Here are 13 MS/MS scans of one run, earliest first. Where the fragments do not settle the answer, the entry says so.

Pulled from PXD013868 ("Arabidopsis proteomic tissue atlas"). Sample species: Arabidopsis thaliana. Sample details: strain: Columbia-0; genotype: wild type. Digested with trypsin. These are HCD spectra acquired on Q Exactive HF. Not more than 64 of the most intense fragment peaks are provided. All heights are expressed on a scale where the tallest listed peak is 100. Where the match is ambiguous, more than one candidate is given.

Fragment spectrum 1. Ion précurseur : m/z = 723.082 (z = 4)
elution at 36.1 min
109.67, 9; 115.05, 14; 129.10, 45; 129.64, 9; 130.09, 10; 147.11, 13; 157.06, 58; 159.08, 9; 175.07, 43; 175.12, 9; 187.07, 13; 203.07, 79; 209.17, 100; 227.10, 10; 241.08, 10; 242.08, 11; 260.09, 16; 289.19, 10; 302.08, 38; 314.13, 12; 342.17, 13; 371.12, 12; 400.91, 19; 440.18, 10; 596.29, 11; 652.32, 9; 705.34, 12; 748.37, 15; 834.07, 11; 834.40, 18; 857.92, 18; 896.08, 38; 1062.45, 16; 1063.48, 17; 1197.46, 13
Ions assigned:
m/z 147.11: y(1)
m/z 289.19: y(3)
m/z 1062.45: y(10)
m/z 652.32: y(12)++
m/z 857.92: y(16)++
m/z 705.34: y(20)+++
m/z 748.37: y(21)+++
m/z 834.07: y(23)+++
m/z 896.08: y(25)+++
m/z 203.07: b(2)
m/z 260.09: b(3)
m/z 129.10: y(1)-H2O
m/z 130.09: y(1)-NH3
m/z 242.08: b(3)-H2O
m/z 371.12: b(4)-H2O
m/z 175.07: a(2)
m/z 159.08: int(GE-CO)
m/z 187.07: int(GE)
m/z 227.10: int(EP)
Interpretation: SDGEEQEAAKEPNAELKTDGENQEAAK at M+1
Confidence: fairly high

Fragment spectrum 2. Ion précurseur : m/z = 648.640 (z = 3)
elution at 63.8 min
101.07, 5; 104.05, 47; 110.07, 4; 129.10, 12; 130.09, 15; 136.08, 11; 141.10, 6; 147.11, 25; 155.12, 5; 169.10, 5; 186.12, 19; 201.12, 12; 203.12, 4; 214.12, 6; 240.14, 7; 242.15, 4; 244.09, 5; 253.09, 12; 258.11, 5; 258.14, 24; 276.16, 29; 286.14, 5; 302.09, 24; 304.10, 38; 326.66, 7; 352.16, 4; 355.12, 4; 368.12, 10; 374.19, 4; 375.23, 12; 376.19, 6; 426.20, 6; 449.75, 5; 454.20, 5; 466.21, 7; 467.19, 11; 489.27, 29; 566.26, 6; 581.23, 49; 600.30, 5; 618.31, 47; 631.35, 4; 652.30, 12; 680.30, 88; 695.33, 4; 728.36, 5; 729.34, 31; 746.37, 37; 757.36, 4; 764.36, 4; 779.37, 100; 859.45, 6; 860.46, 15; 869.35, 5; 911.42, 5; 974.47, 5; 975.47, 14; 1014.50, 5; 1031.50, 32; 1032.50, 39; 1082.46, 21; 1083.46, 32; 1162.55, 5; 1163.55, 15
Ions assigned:
m/z 147.11: y(1)
m/z 276.16: y(2)
m/z 375.23: y(3)
m/z 489.27: y(4)
m/z 618.31: y(5)
m/z 746.37: y(6)
m/z 859.45: y(7)
m/z 974.47: y(8)
m/z 1031.50: y(9)
m/z 1162.55: y(10)
m/z 214.12: b(2)
m/z 466.21: b(4)
m/z 581.23: b(5)
m/z 680.30: b(6)
m/z 779.37: b(7)
m/z 1082.46: b(10)
m/z 129.10: y(1)-H2O
m/z 130.09: y(1)-NH3
m/z 258.14: y(2)-H2O
m/z 600.30: y(5)-H2O
m/z 728.36: y(6)-H2O
m/z 729.34: y(6)-NH3
m/z 186.12: a(2)
m/z 652.30: a(6)
m/z 242.15: int(LQ)
m/z 244.09: int(EN)
m/z 253.09: int(DH)
m/z 258.11: int(QE)
m/z 286.14: int(GDL)
m/z 304.10: int(MGD)
m/z 368.12: int(DHD)
m/z 467.19: int(VDHD)
m/z 101.07: immonium Q
m/z 104.05: immonium M
m/z 110.07: immonium H
m/z 860.46: y(7) iso1
m/z 975.47: y(8) iso1
m/z 1032.50: y(9) iso1
m/z 1083.46: b(10) iso1
m/z 1163.55: y(10) iso1
Interpretation: NVDHDVVMGDLQENVEK at M+3
Confidence: high

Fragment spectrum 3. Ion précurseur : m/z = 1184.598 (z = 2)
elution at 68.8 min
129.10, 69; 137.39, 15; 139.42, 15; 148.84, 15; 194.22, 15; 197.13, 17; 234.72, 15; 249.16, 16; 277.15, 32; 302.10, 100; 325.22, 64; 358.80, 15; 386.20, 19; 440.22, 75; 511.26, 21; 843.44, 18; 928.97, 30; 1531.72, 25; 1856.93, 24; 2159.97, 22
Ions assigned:
m/z 1531.72: y(13)
m/z 277.15: b(2)
m/z 440.22: b(3)
m/z 511.26: b(4)
m/z 129.10: y(1)-H2O
m/z 386.20: y(3)-NH3
m/z 249.16: a(2)
m/z 325.22: int(PVK)
Interpretation: IYYAPVKPLEEDTSEVEQQK at M+2
Confidence: low

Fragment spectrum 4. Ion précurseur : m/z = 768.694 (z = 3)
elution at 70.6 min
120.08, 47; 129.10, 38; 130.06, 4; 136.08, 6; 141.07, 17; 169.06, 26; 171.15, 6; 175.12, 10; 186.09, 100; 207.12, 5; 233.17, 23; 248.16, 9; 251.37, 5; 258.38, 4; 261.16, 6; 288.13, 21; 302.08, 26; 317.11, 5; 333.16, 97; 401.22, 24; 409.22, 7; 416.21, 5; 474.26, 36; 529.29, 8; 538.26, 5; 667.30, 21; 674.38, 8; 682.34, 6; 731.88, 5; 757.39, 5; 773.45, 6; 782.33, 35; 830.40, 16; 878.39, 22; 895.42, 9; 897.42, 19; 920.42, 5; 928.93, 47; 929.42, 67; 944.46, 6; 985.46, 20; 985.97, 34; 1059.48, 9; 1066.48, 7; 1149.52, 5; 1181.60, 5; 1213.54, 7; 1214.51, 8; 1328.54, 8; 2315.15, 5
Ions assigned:
m/z 175.12: y(1)
m/z 409.22: y(3)
m/z 538.26: y(4)
m/z 667.30: y(5)
m/z 782.33: y(6)
m/z 895.42: y(7)
m/z 1066.48: y(9)
m/z 1328.54: y(11)
m/z 878.39: y(15)++
m/z 928.93: y(16)++
m/z 985.46: y(17)++
m/z 186.09: b(2)
m/z 333.16: b(3)
m/z 1149.52: y(10)-CH4SO
m/z 169.06: b(2)-NH3
m/z 233.17: int(FI-CO)
m/z 261.16: int(FI)
m/z 416.21: int(TGEK)
m/z 120.08: immonium F
m/z 136.08: immonium Y
m/z 929.42: y(16)++ iso1
m/z 985.97: y(17)++ iso1
Interpretation: ANFITGEKLDM[+15.9949]GNLDEEYAR at M+2
Confidence: high

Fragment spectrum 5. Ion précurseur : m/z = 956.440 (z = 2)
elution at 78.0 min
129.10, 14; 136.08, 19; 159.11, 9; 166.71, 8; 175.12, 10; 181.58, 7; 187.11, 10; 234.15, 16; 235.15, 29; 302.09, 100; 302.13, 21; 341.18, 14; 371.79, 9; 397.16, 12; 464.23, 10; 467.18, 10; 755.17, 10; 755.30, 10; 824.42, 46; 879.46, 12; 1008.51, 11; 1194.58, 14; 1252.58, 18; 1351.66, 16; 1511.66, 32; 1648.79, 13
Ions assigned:
m/z 175.12: y(1)
m/z 879.46: y(7)
m/z 1008.51: y(8)
m/z 1252.58: y(10)
m/z 1351.66: y(11)
m/z 1511.66: y(12)
m/z 187.11: b(2)
m/z 302.13: b(3)
m/z 159.11: a(2)
m/z 136.08: immonium Y
Interpretation: SVDVC[+57.0215]VEDETVNYLNR
Confidence: high

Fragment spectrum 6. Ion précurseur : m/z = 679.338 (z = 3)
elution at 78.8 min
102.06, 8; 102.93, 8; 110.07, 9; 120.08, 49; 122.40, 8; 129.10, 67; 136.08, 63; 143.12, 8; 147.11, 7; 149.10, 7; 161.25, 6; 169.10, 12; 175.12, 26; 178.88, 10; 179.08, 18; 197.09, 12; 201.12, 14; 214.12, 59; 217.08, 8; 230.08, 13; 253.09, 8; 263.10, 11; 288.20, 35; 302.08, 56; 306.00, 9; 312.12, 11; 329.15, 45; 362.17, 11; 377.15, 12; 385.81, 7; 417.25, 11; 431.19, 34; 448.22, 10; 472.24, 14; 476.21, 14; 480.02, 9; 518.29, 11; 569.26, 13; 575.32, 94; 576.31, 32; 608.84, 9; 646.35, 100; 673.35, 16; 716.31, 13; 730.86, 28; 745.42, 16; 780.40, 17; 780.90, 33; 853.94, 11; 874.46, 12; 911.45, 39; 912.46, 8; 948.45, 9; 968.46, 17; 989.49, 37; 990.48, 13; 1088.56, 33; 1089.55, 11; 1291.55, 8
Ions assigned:
m/z 175.12: y(1)
m/z 288.20: y(2)
m/z 417.25: y(3)
m/z 518.29: y(4)
m/z 575.32: y(5)
m/z 646.35: y(6)
m/z 745.42: y(7)
m/z 874.46: y(8)
m/z 989.49: y(9)
m/z 1088.56: y(10)
m/z 673.35: y(12)++
m/z 730.86: y(13)++
m/z 780.40: y(14)++
m/z 853.94: y(15)++
m/z 911.45: y(16)++
m/z 968.46: y(17)++
m/z 214.12: b(2)
m/z 329.15: b(3)
m/z 476.21: b(4)
m/z 197.09: b(2)-NH3
m/z 312.12: b(3)-NH3
m/z 448.22: a(4)
m/z 230.08: int(ND)
m/z 263.10: int(DF)
m/z 362.17: int(DFV)
m/z 377.15: int(NDF)
m/z 472.24: int(VDEK)
m/z 102.06: immonium E
m/z 120.08: immonium F
m/z 780.90: y(14)++ iso1
Interpretation: VNDFVDEKVDEVAGTELR at M+1
Confidence: high

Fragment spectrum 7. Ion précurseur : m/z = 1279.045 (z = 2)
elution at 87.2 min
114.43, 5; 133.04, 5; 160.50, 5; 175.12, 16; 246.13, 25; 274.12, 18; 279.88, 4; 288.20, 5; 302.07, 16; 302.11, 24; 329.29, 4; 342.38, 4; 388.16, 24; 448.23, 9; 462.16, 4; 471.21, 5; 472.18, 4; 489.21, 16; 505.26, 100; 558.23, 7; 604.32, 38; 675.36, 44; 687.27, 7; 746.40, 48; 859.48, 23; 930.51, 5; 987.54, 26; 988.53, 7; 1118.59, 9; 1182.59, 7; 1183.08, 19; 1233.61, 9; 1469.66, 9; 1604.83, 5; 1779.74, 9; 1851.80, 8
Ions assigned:
m/z 175.12: y(1)
m/z 288.20: y(2)
m/z 448.23: y(3)
m/z 505.26: y(4)
m/z 604.32: y(5)
m/z 675.36: y(6)
m/z 746.40: y(7)
m/z 859.48: y(8)
m/z 930.51: y(9)
m/z 987.54: y(10)
m/z 1118.59: y(11)
m/z 1233.61: y(12)
m/z 274.12: b(2)
m/z 388.16: b(3)
m/z 489.21: b(4)
m/z 471.21: b(4)-H2O
m/z 472.18: b(4)-NH3
m/z 558.23: b(5)-H2O
m/z 687.27: b(6)-H2O
m/z 133.04: a(1)
m/z 246.13: a(2)
Interpretation: C[+57.0215]LNTSEANDDSDDMGALAAVGC[+57.0215]LR at M+2
Confidence: fairly high
Lower-ranked matches: C[+57.0215]LNTSEAN[+0.9840]DDSDDMGALAAVGC[+57.0215]LR at M+1 (very low)
The 1 Da shift has two readings: isotope or deamidation.

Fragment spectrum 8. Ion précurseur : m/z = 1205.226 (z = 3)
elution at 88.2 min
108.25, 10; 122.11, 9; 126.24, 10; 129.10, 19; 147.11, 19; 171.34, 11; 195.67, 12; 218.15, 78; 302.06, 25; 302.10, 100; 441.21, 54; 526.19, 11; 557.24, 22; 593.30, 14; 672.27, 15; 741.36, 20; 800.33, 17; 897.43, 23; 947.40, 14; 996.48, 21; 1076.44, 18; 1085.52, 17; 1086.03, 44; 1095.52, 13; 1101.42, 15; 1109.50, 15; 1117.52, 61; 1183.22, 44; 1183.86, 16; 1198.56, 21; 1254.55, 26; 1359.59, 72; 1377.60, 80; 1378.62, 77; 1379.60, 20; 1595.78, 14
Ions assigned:
m/z 147.11: y(1)
m/z 218.15: y(2)
m/z 593.30: y(5)
m/z 1254.55: y(11)
m/z 897.43: y(16)++
m/z 1117.52: y(21)++
m/z 557.24: b(6)
m/z 672.27: b(7)
m/z 800.33: b(9)
m/z 947.40: b(10)
m/z 1076.44: b(11)
m/z 1377.60: b(14)
m/z 129.10: y(1)-H2O
m/z 1085.52: y(21)-CH4SO++
m/z 1359.59: b(14)-H2O
m/z 1379.60: b(28)-NH3++
m/z 441.21: int(PGTAN)
m/z 1086.03: y(21)-CH4SO++ iso1
Interpretation: GTFGGHDGAFETSLPGTANPTDLLDSTDKDM[+15.9949]LDAK at M+3
Confidence: fairly high

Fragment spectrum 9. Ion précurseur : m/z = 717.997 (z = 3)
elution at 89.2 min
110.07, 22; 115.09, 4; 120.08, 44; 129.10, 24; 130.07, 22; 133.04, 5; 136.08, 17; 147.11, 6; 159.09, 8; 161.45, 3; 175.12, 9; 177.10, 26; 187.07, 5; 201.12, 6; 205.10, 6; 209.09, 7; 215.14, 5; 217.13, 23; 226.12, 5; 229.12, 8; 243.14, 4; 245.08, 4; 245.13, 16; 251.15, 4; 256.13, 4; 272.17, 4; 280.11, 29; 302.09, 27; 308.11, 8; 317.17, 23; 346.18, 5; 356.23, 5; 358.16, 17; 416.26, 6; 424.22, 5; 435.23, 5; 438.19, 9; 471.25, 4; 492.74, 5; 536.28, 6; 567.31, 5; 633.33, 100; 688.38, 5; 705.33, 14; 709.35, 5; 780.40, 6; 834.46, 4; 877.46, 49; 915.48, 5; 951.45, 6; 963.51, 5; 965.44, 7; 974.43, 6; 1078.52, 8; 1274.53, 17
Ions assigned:
m/z 175.12: y(1)
m/z 272.17: y(2)
m/z 435.23: y(3)
m/z 536.28: y(4)
m/z 633.33: y(5)
m/z 317.17: y(5)++
m/z 780.40: y(6)
m/z 877.46: y(7)
m/z 205.10: b(2)
m/z 1274.53: b(11)
m/z 965.44: y(16)-NH3++
m/z 177.10: a(2)
m/z 217.13: int(PF-CO)
m/z 245.13: int(PF)
m/z 251.15: int(LH)
m/z 346.18: int(FPT)
m/z 110.07: immonium H
m/z 120.08: immonium F
m/z 133.04: immonium C(cam)
m/z 136.08: immonium Y
m/z 159.09: immonium W
Interpretation: GFTGALHDWC[+57.0215]EPFPTYPR at M+1
Confidence: fairly high

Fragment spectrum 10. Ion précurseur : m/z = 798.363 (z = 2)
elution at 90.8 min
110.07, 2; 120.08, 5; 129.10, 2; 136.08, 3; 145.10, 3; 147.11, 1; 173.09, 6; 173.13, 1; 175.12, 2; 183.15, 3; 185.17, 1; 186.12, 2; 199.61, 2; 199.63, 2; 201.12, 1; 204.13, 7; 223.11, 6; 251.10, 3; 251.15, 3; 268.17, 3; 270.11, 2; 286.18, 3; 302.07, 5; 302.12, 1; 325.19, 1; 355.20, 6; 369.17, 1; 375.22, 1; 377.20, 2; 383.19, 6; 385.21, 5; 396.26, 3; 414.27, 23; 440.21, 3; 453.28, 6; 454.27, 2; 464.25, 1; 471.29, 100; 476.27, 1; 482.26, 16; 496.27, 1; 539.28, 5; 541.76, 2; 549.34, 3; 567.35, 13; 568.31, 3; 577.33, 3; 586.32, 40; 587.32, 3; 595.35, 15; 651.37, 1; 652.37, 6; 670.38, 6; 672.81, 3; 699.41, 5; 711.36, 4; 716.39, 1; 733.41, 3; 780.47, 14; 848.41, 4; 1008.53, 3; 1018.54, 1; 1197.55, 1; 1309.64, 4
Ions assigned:
m/z 175.12: y(1)
m/z 711.36: y(5)
m/z 848.41: y(6)
m/z 541.76: y(8)++
m/z 1197.55: y(9)
m/z 672.81: y(10)++
m/z 251.10: b(2)
m/z 223.11: a(2)
m/z 110.07: immonium H
m/z 120.08: immonium F
m/z 136.08: immonium Y
Interpretation: SYFDSFHFQFNR at M+1
Confidence: low

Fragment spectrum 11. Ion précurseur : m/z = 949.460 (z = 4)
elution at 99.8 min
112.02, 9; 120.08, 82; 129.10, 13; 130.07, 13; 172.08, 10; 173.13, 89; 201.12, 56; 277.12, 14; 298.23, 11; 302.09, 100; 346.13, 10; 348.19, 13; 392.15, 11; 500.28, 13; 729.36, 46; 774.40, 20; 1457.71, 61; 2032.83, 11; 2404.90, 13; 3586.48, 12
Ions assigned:
m/z 774.40: y(7)
m/z 1457.71: y(13)
m/z 729.36: y(13)++
m/z 201.12: b(2)
m/z 348.19: b(3)
m/z 129.10: y(1)-H2O
m/z 173.13: a(2)
m/z 277.12: int(FE)
m/z 120.08: immonium F
Interpretation: SLFEDETSGGTTTHQGSFLNLLPTQIEDPEKEGSK at M+2
Confidence: low

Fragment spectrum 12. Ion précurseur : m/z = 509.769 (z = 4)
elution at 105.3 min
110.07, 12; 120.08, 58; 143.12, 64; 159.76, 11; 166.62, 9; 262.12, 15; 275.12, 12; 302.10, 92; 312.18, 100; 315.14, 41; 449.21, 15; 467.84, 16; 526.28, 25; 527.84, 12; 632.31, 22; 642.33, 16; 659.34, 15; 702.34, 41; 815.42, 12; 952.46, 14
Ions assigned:
m/z 312.18: y(2)
m/z 702.34: y(5)
m/z 815.42: y(6)
m/z 952.46: y(7)
m/z 526.28: y(8)++
m/z 632.31: y(10)++
m/z 659.34: b(6)
m/z 642.33: b(6)-NH3
m/z 143.12: a(2)
m/z 262.12: int(FN)
m/z 449.21: int(PDVH)
m/z 110.07: immonium H
m/z 120.08: immonium F
Interpretation: GIFNNLLPDVHIFQDHR at M+1
Confidence: fairly high

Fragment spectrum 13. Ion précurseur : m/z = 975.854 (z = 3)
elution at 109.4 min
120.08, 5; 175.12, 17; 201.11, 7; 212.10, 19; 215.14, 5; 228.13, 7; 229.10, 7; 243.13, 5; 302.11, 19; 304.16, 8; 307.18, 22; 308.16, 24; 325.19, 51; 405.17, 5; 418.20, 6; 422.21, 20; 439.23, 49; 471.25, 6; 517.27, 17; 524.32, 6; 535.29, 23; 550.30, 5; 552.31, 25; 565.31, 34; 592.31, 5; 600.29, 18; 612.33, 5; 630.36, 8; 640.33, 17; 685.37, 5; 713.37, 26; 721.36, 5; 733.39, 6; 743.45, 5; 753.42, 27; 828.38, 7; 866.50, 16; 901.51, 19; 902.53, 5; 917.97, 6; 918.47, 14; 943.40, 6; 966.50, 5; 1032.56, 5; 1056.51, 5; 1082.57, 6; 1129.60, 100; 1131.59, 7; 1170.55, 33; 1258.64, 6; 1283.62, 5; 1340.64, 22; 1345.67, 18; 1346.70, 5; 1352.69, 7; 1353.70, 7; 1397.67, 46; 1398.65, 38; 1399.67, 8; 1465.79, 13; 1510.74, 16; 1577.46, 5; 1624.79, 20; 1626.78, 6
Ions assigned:
m/z 175.12: y(1)
m/z 304.16: y(2)
m/z 418.20: y(3)
m/z 517.27: y(4)
m/z 630.36: y(5)
m/z 743.45: y(6)
m/z 901.51: y(8)
m/z 1032.56: y(9)
m/z 1129.60: y(10)
m/z 565.31: y(10)++
m/z 1258.64: y(11)
m/z 1345.67: y(12)
m/z 243.13: b(2)
m/z 471.25: b(4)
m/z 600.29: b(5)
m/z 713.37: b(6)
m/z 1352.69: b(12)
m/z 1465.79: b(13)
m/z 733.39: b(13)++
m/z 612.33: y(5)-H2O
m/z 721.36: y(13)-NH3++
m/z 215.14: a(2)
m/z 685.37: a(6)
m/z 640.33: int(PEKADV)
m/z 1353.70: b(12) iso1
Interpretation: IEDIELPEKADVLISEPMGTLLVNER at M+2
Confidence: high